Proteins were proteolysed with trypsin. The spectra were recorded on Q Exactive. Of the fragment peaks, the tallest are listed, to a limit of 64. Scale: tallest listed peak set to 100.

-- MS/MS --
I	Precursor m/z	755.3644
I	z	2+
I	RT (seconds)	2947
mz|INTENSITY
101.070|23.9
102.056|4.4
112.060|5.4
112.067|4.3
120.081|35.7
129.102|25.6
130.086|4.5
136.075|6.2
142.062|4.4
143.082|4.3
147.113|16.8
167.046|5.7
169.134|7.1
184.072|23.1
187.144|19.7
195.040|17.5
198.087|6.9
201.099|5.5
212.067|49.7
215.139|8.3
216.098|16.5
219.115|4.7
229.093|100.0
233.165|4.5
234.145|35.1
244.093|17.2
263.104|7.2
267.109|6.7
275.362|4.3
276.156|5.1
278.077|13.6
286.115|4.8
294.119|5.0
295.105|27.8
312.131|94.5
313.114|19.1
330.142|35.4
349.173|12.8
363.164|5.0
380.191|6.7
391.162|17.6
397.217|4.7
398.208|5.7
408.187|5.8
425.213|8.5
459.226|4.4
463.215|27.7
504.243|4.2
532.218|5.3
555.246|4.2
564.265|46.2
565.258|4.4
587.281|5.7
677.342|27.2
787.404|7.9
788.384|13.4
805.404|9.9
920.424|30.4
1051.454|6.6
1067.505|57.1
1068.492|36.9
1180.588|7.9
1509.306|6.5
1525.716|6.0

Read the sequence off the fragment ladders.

The precursor's neutral mass is 1508.714 Da, given m/z 755.3644 and charge 2+.

Reading the y ions from the C-terminus, with water plus a proton (19.018) as the start:
y1 147.113: +128.095 = K
y2 234.145: +87.032 = S
y3 349.173: +115.028 = D
y4 463.215: +114.042 = N
y5 564.265: +101.050 = T
y6 677.342: +113.077 = L/I
y7 805.404: +128.062 = Q
y8 920.424: +115.020 = D
y9 1067.505: +147.081 = F
y10 1180.588: +113.083 = L/I
Intact peptide (MH+) less the final y ion: 329.13 = an unread stretch

Stepping through the b ions from the N-terminus, beginning from a proton (1.007):
b2 229.093: +228.086 = possibly M + P, or N + N (order not shown)
b3 330.142: +101.049 = T

These steps get as far as {228.086}TLFDQLTNDSK, leaving the gaps open. L is written for L/I.

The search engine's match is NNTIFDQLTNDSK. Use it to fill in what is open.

NN weighs 228.086, for the gap of 228.086.
The peptide's calculated mass is 1508.711 Da.

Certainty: very strong, 99%
Fragment annotation:
ion	m/z
Q immonium	101.07
F immonium	120.08
y1-H2O+	129.10
y1-NH3+	130.09
y1+	147.11
int. TI-CO	187.14
int. NT-H2O	198.09
a2+	201.10
b2-NH3+	212.07
int. TI	215.14
int. NT	216.10
b2+	229.09
y2+	234.15
int. DQ	244.09
int. FD	263.10
b3-H2O+	312.13
b3-NH3+	313.11
b3+	330.14
y3+	349.17
int. FDQ	391.16
b4-H2O+	425.21
y4+	463.22
int. IFDQ	504.24
y5+	564.27
y6+	677.34
y7-H2O+	787.40
y7-NH3+	788.38
y7+	805.40
y8+	920.42
y9+	1067.51
y10+	1180.59